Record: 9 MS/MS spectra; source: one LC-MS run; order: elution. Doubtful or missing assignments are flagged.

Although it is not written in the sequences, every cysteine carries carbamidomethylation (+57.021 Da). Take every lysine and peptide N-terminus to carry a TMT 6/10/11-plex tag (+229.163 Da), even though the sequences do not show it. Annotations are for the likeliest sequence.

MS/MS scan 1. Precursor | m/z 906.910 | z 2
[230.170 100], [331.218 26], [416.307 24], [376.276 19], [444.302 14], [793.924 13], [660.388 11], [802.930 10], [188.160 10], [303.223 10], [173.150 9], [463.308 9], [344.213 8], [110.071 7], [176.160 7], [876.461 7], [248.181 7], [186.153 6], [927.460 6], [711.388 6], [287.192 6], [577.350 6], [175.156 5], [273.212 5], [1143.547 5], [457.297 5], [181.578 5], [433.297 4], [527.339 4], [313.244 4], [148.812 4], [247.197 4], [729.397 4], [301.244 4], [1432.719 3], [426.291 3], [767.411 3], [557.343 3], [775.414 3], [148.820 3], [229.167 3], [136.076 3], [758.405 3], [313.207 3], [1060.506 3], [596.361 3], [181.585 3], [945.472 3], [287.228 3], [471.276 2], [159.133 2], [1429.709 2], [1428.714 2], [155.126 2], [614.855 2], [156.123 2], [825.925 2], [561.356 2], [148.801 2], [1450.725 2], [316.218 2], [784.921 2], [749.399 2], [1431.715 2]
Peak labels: y1 +K 376.276, y2 +S 463.308, y3 +N 577.350, b1 +T 331.218, b2 +I 444.302, y4-64 660.388, y5-64 775.414, y6-64 876.461, b2-18 426.291, b3-64 527.339, a1 303.223, a2 416.307, tag ion 230.170
Peptide: TIM[+15.9949]S[+79.9663]DTDM[+15.9949]NSK
Estimated confidence: leaning
Other contenders: TIM[+15.9949]SDT[+79.9663]DM[+15.9949]NSK (doubtful)
The peaks do not settle the modification site.
Source protein: Zinc finger protein, putative (PF3D7_0420000, Q8I1N9)

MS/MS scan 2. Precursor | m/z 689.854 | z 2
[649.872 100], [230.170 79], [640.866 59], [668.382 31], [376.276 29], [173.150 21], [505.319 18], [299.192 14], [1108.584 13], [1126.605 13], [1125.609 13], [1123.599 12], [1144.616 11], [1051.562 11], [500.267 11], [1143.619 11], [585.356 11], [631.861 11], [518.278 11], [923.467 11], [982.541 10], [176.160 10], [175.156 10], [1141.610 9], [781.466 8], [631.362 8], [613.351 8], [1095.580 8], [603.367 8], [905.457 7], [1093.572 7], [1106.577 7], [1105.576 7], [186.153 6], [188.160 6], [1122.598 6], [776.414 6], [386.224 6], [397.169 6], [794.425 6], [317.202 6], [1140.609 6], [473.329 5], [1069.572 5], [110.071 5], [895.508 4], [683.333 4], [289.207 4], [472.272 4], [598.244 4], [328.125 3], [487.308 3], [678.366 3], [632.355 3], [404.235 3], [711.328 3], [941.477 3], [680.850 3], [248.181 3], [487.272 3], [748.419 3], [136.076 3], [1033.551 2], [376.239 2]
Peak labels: y1 +K 376.276, y2 +E 505.319, y3 +Y 668.382, y4 +I 781.466, y5 +N 895.508, y6 +S 982.541, b1 +S[+79.9663] 397.169, b3 +SN 598.244, b4 +I 711.328, y2-18 487.308, b2-98 386.224, b3-98 500.267, b4-98 613.351, b5-98 776.414, b6-98 905.457, a4 683.333, p-98(2+) 640.866, p-18(2+) 680.850, immonium Y 136.076, tag ion 230.170
Peptide: S[+79.9663]SNIYEK
Estimated confidence: confident
Other contenders: none close
Chemical formula: C52[13C]8H98N11[15N]2O21P; Calculated mass: 1377.6947 Da; Intensity explained: 42%; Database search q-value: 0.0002; Source protein: Uncharacterized protein (PF3D7_1320700, Q8IEA7)

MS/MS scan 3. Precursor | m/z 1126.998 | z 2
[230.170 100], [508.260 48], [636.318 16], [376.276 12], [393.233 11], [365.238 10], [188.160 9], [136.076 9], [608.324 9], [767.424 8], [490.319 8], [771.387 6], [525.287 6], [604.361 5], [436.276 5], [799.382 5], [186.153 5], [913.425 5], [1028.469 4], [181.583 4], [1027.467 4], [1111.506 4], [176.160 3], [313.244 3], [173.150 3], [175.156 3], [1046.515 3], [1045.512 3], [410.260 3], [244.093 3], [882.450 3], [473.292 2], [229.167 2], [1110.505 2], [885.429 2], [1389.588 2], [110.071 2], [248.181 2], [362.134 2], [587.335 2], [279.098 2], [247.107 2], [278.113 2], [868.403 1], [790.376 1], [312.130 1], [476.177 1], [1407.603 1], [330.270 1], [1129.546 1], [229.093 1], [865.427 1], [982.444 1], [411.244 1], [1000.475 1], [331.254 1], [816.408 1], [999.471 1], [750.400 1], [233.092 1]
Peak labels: y1 +K 376.276, y2 +N 490.319, y3 +N 604.361, y4 +Y 767.424, y5 +D 882.450, y6 +Y 1045.512, b1 +Y 393.233, b2 +D 508.260, b3 +Q 636.318, b4 +Y 799.382, b5 +N 913.425, b6 +N 1027.467, y2-17 473.292, y3-17 587.335, y4-17 750.400, y5-17 865.427, b7-98 1110.505, a1 365.238, a3 608.324, a4 771.387, a5 885.429, a6 999.471, NN internal 229.093, DQ internal 244.093, YN internal 278.113, YD internal 279.098, immonium Y 136.076, tag ion 230.170, a6 iso1 1000.475, b6 iso1 1028.469, y6 iso1 1046.515
Peptide: YDQYNNT[+79.9663]YDYNNK
Estimated confidence: fairly confident
Other contenders: none close
Chemical formula: C91[13C]8H140N21[15N]2O35P; Calculated mass: 2251.9829 Da; Intensity explained: 80%; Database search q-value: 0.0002; Source protein: Pre-mRNA-splicing regulator, putative (PF3D7_1230800, Q8I5B2)

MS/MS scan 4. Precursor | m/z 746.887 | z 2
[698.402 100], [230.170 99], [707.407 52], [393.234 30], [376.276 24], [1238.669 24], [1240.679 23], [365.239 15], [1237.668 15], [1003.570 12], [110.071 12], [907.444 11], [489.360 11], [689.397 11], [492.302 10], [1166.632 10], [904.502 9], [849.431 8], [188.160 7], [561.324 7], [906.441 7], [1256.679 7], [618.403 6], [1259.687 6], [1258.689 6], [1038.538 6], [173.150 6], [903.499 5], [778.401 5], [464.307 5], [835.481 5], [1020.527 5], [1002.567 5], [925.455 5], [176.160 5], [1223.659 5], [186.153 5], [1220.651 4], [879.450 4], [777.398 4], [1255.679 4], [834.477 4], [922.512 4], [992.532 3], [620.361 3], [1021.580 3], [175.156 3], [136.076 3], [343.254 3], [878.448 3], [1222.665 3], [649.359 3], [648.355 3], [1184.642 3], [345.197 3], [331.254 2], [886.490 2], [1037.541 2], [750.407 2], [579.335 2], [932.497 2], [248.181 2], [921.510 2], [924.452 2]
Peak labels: y1 +K 376.276, y2 +L 489.360, y3 +E 618.403, y5 +SE 834.477, b1 +Y 393.234, b2 +V 492.302, y6-98 903.499, y7-98 1002.567, b3-98 561.324, b4-98 648.355, b5-98 777.398, b6-98 906.441, a1 365.239, a2 464.307, immonium Y 136.076, tag ion 230.170
Peptide: YVS[+79.9663]SEELK
Estimated confidence: leaning
Other contenders: YVSS[+79.9663]EELK (doubtful)
The peaks do not settle the modification site.
Source protein: Protein DOP1 homolog PFC0245c (PFC0245c, O97239)

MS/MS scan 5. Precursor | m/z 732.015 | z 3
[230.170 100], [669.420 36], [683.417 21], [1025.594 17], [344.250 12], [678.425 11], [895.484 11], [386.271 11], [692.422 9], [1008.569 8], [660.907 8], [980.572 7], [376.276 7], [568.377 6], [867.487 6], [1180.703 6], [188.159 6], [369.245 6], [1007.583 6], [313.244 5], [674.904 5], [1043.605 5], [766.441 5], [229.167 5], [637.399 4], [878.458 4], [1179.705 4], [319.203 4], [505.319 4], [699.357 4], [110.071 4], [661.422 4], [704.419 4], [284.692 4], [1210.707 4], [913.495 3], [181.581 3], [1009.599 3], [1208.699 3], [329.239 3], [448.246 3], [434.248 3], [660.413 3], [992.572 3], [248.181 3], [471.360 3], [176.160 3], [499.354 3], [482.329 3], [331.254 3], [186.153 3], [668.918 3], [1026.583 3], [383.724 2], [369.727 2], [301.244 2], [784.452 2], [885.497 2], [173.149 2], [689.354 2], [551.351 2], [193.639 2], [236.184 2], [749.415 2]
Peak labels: y1 +K 376.276, y2 +E 505.319, b1 +V 329.239, b4 +LFD 704.419, a1 301.244, p-98(3+) 699.357, tag ion 230.170
Peptide: VLFDS[+79.9663]SSEREDDEK
Estimated confidence: tentative
Other contenders: VLFDSS[+79.9663]SEREDDEK (doubtful); VLFDSSS[+79.9663]EREDDEK (doubtful)
The peaks do not settle the modification site.
Source protein: ATP-dependent RNA helicase DDX60, putative (PF3D7_0903400, Q8I3B4)

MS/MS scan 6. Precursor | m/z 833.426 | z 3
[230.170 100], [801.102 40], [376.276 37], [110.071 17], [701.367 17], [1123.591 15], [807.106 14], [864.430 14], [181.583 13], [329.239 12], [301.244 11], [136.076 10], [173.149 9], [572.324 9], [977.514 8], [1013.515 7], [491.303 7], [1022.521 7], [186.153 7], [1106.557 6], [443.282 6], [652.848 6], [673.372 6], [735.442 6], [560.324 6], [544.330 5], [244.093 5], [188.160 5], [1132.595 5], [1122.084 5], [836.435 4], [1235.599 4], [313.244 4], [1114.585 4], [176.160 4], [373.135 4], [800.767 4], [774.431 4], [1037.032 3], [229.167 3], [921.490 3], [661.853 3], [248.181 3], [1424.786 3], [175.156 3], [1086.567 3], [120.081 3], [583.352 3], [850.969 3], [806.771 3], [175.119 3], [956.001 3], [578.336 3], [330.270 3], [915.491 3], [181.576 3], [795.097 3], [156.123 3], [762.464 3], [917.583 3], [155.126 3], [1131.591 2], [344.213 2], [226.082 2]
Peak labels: y1 +K 376.276, y2 +D 491.303, b1 +V 329.239, b2 +N 443.282, b3 +E 572.324, b4 +E 701.367, b5 +Y 864.430, b6 +I 977.514, b7 +E 1106.557, b8 +E 1235.599, y3-98 560.324, y4-98 917.583, y6-98(2+) 583.352, a1 301.244, a3 544.330, a4 673.372, a5 836.435, p-98(3+) 800.767, NEE internal 373.135, immonium F 120.081, immonium Y 136.076, tag ion 230.170
Peptide: VNEEYIEETFKS[+79.9663]DK
Estimated confidence: tentative
Other contenders: VNEEYIEET[+79.9663]FKSDK (tentative)
The peaks do not settle the modification site.
Source protein: Uncharacterized protein (PF3D7_0318500, O77372)

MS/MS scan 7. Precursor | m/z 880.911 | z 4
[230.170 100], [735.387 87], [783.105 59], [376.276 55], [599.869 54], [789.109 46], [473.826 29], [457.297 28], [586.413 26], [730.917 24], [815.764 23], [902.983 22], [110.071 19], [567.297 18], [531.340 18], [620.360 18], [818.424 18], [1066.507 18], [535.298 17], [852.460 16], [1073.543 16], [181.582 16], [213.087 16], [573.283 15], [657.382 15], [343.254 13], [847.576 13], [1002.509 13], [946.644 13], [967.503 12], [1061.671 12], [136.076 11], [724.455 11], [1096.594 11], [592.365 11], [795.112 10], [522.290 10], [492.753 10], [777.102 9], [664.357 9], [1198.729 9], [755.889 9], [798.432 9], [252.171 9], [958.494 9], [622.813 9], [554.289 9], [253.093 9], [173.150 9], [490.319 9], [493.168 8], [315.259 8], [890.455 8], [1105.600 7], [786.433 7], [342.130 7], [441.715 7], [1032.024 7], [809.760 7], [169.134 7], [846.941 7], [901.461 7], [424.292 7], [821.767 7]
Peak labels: y1 +K 376.276, y3 +NK 847.576, y3(2+) 424.292, y4 +V 946.644, y4(2+) 473.826, y5 +D 1061.671, y5(2+) 531.340, y6 +H 1198.729, y6(2+) 599.869, y7(2+) +D 657.382, y8(2+) +F 730.917, y10(2+) +NE 852.460, y11(2+) +T 902.983, y12(2+) +E 967.503, y13(2+) +E 1032.024, b1 +L 343.254, b2 +N 457.297, b3 +Y 620.360, b4 +D 735.387, y9-18(2+) 786.433, y12-18(2+) 958.494, y14-98(2+) 1073.543, b5-64 818.424, b7-98 1066.507, a1 315.259, a3 592.365, DH internal 253.093, immonium H 110.071, immonium Y 136.076, tag ion 230.170
Peptide: LNYDM[+15.9949]T[+79.9663]TIT[+79.9663]EETNEFDHDVNKK
Estimated confidence: tentative
Other contenders: LNYDM[+15.9949]TT[+79.9663]IT[+79.9663]EETNEFDHDVNKK (doubtful)
The peaks do not settle the modification site.
Source protein: Uncharacterized protein (PF3D7_1036900, A0A143ZYL5)

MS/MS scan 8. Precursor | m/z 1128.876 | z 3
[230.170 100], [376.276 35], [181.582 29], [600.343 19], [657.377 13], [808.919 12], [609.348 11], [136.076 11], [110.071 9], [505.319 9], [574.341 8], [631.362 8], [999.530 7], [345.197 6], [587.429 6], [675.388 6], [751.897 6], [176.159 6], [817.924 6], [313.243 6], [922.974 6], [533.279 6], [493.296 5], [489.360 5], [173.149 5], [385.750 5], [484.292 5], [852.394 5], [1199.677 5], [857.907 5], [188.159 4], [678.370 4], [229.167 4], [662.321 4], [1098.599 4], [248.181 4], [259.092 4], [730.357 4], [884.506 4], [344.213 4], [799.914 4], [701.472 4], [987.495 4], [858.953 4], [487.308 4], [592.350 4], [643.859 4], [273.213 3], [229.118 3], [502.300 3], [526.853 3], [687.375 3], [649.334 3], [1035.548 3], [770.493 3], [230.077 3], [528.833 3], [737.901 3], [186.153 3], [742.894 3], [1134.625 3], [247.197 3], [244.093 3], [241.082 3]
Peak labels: y1 +K 376.276, y2 +E 505.319, y3 +S 592.350, b1 +K 587.429, b2 +N 701.472, b7(2+) 649.334, b11(2+) 857.907, y2-18 487.308, y3-18 574.341, y4-98 675.388, b3-98 770.493, b3-98(2+) 385.750, b5-98(2+) 493.296, b5-18(2+) 533.279, b7-98 1199.677, b7-98(2+) 600.343, b8-98(2+) 643.859, b9-98(2+) 687.375, b10-98(2+) 751.897, b11-98(2+) 808.919, b13-98(2+) 922.974, b14-98(2+) 987.495, tag ion 230.170
Peptide: KNS[+79.9663]NTVDSSENVEEVVDNLT[+79.9663]SEK
Estimated confidence: tentative
Other contenders: KNS[+79.9663]NTVDSSENVEEVVDNLTS[+79.9663]EK (doubtful)
The peaks do not settle the modification site.
Source protein: KS1 protein (PF3D7_1441100, Q8IL59)

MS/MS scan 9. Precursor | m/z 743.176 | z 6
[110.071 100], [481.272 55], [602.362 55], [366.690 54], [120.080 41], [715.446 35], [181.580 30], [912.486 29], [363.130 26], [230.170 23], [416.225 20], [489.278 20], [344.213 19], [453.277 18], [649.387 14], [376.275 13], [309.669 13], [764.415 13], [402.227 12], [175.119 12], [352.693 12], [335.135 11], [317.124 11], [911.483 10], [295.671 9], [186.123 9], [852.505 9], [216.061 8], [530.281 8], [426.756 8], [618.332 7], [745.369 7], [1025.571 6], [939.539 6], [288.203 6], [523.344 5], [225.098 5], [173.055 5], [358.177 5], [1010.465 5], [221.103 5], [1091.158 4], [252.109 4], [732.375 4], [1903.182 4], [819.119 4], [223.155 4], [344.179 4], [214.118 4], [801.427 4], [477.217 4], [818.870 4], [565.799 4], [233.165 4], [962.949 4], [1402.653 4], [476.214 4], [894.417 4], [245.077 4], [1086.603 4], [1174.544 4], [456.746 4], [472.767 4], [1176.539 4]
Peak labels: y1 +R 175.119, y2 +I 288.203, y4 +SN 489.278, y5 +I 602.362, y6 +I 715.446, y7 +H 852.505, y7(2+) 426.756, y8 +S 939.539, y9 +F 1086.603, b1 +N 344.213, b2 +H 481.272, b3 +H 618.332, b3(2+) 309.669, b4 +N 732.375, b4(2+) 366.690, b5(2+) +V 416.225, b6(2+) +L 472.767, b7(2+) +D 530.281, b8(2+) +A 565.799, b4-17(2+) 358.177, a2 453.277, NV-28 internal 186.123, NV internal 214.118, SH internal 225.098, DE internal 245.077, HN internal 252.109, immonium H 110.071, immonium F 120.080, tag ion 230.170
Peptide: NHHNVLDAQEKDEEDAEHT[+79.9663]EDEEDFSHIISNIR
Estimated confidence: confident
Other contenders: none close
Chemical formula: C178[13C]8H284N51[15N]2O72P; Calculated mass: 4453.0138 Da; Intensity explained: 66%; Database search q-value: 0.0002; Source protein: PUB domain-containing protein, putative (PF3D7_1304400, Q8IES1)

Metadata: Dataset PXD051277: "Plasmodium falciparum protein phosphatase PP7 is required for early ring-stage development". Sample species: Plasmodium falciparum 3D7. Saponin-lysed schizont pellets, urea lysis, LysC/trypsin digestion, TMT10plex labelling and pooling, SMOAC (TiO2 then Fe-NTA) phosphopeptide enrichment, basic reversed-phase fractionation; Orbitrap Eclipse with HCD MS2 or SPS-MS3 acquisition. Recorded for this sample: strain: 3D7 DiCre PP7-HA:loxP; material: schizonts (saponin-lysed parasite pellet); medium: RPMI 1640 with Albumax II in human erythrocytes; extract: SMOAC phosphopeptide enrichment, basic reversed-phase fractionation; tmt channels: vehicle (DMSO) vs rapamycin-induced PP7 disruption, 5 each; fraction: fraction 4. Proteolysis: trypsin. Precursors were fragmented using HCD; instrument: Orbitrap Eclipse.